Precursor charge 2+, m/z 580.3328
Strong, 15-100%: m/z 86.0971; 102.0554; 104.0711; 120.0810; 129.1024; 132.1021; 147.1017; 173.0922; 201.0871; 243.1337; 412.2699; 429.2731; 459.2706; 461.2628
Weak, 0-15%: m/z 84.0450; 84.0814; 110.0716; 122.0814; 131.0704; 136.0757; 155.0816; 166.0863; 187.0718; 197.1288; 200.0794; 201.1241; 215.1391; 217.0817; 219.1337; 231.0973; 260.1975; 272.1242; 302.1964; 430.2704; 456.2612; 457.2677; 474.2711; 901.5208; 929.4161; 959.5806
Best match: AEAATKILTEL, probability 75%
Observed mass: 1158.651 Da
Explained peaks:
| m/z | ion |
|---|---|
| 84.05 | immonium E-18 |
| 84.08 | immonium K-17 |
| 86.10 | immonium L/I |
| 102.06 | immonium E |
| 132.10 | y(1) |
| 173.09 | a(2) |
| 201.09 | b(2) |
| 243.13 | y(2)-18 |
| 272.12 | b(3) |
| 457.27 | y(4)-18 |
| 959.58 | y(9) |

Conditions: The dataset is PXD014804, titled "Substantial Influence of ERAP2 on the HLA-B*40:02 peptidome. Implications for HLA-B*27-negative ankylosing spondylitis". Biological source: Homo sapiens. Sample conditions: strain: HMy2.C1R transfected with HLA-B*40:02; material: B lymphoblastoid cells; extract: HLA class I-bound peptides (W6/32 immunoaffinity, acid elution). These peptides were analyzed without prior protease digestion. Instrument used: Q Exactive. Fragmentation used: HCD.